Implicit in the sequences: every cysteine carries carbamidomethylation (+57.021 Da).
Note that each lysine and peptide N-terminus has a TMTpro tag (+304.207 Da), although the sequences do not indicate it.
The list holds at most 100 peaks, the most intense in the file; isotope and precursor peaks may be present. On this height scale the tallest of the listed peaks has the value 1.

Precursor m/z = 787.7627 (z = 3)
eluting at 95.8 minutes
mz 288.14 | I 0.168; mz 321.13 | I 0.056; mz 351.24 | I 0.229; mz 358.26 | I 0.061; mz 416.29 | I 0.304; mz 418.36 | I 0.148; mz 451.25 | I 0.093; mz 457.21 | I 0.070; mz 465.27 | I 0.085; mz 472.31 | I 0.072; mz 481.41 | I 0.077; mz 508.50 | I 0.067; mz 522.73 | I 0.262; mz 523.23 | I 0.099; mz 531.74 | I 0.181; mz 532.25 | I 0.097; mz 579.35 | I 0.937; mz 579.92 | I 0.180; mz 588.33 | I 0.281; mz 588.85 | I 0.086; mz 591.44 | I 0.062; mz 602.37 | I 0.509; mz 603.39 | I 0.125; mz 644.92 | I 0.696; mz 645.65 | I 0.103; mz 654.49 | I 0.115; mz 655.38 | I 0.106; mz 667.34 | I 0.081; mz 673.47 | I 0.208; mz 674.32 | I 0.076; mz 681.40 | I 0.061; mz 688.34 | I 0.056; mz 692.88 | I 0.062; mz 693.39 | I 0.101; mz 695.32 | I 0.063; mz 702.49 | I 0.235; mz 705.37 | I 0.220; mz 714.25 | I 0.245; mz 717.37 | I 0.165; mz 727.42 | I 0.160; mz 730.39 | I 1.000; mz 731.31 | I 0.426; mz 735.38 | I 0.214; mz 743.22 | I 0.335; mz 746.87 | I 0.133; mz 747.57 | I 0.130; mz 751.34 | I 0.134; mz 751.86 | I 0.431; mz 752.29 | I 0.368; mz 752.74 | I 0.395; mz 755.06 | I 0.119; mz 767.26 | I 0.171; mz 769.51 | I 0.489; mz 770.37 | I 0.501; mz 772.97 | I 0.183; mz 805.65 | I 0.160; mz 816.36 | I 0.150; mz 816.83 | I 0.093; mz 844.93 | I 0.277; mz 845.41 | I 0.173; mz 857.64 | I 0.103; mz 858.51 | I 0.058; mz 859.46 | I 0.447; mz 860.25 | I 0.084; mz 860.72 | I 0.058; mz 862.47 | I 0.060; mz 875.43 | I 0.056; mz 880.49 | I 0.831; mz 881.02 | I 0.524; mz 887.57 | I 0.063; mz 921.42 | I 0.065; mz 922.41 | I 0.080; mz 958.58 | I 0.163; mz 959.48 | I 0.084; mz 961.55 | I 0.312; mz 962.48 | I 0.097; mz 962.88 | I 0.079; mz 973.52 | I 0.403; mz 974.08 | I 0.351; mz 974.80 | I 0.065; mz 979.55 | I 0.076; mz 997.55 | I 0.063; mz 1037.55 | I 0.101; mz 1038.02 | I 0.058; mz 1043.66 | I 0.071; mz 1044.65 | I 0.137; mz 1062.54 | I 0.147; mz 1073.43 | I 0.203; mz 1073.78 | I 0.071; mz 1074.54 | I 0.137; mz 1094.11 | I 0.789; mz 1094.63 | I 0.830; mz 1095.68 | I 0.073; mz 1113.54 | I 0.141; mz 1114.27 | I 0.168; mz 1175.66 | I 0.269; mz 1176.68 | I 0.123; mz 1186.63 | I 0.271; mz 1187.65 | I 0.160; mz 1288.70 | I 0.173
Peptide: LGGSGEGVTIIDVEGAWQLR, 0.99
Molecular formula: C98[13C]7H170N26[15N]2O33
Calculated mass: 2360.2661 Da
Mass error: +0.1 ppm
Source protein: Putative serine protease (KY5_1493, A0A291Q463)
Protein's organism: Streptomyces formicae
Observed mass: 2360.266 Da
Stretches of unproven order: G2-G7
What each peak is: 730.39 (y6); 579.35 (b10-H2O 2+); 880.49 (b16 2+); 1094.11 (b19 2+); 644.92 (b11 2+); 602.37 (y4); 859.46 (y7); 751.86 (b13 2+); 731.31 (y6 M+1); 973.52 (b17 2+); 743.22 (b13-H2O 2+); 961.55 (b8); 416.29 (y3); 588.33 (b10 2+); 844.93 (b15 2+); 1186.63 (y10); 1175.66 (b10); 702.49 (b12 2+); 673.47 (y5); 1073.43 (y9); 1288.70 (b11); 288.14 (y2); 958.58 (y8); 1187.65 (y10 M+1); 418.36 (b1); 1062.54 (b9); 1044.65 (b9-H2O); 603.39 (y4 M+1); 1176.68 (b10 M+1); 1037.55 (b18 2+); 693.39 (b12-H2O 2+); 962.48 (b8 M+1); 959.48 (y8 M+1); 674.32 (y5 M+1); 591.44 (a4); 862.47 (b7)

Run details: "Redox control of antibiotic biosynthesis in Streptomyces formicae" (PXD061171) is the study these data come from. Species of origin: Streptomyces formicae. Experimental condition: material: whole-cell biomass; medium: SFM agar; time: 5 days growth. The sample was digested using trypsin. How were the spectra acquired? On Orbitrap Eclipse, using CID. Fragment tolerance: 0.5 m/z.